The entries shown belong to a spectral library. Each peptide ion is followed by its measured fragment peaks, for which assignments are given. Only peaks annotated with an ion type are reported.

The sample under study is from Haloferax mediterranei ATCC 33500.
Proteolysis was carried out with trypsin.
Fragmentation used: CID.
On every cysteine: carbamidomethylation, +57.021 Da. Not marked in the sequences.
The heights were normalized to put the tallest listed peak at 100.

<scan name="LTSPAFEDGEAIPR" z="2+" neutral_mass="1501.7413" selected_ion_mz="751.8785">
<mz>70.064 86.097 120.079 158.093 187.143 215.137 256.128 272.172 284.157 601.297 635.799 642.346 644.809 645.313 746.378 886.424 1033.498 1201.579</mz>
<RelativeIntensity>35 43 43 27 43 49 20 98 29 99 35 39 91 100 22 32 28 31</RelativeIntensity>
<label>"Imm-P" "Imm-L/I" "Imm-F" "y1-17" "a2" "b2" "internal SPA" "y2" "b3-18" "y11^2+" "y12-18^2+" "y6" "y12^2+" "y12^2+ isotope" "b7" "y8" "y9" "y11"</label>
</scan>
Chance of being right: 0.99

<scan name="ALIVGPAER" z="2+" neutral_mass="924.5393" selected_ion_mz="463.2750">
<mz>70.064 86.096 157.131 169.095 175.121 185.128 227.175 265.136 298.138 298.210 371.219 397.281 472.252 529.272 628.344 741.425</mz>
<RelativeIntensity>16 70 28 7 6 62 12 7 8 62 23 23 10 100 64 29</RelativeIntensity>
<label>"Imm-P" "Imm-L/I" "a2" "internal PA" "y1" "b2" "internal LI" "y5^2+" "internal PAE" "b3" "y7^2+" "b4" "y4" "y5" "y6" "y7"</label>
</scan>
Chance of being right: 0.95

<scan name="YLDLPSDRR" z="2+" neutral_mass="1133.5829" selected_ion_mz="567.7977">
<mz>70.064 86.095 158.092 313.208 315.667 331.223 372.210 392.178 486.263 612.316 613.300 630.330 804.373 841.424</mz>
<RelativeIntensity>54 100 28 10 20 47 95 19 29 56 45 28 10 50</RelativeIntensity>
<label>"Imm-P" "Imm-L/I" "y1-17" "y2-18" "y5^2+" "y2" "y6^2+" "b3" "y8^2+" "y5-18" "y5-17" "y5" "b7" "y7-17"</label>
</scan>
Chance of being right: 0.90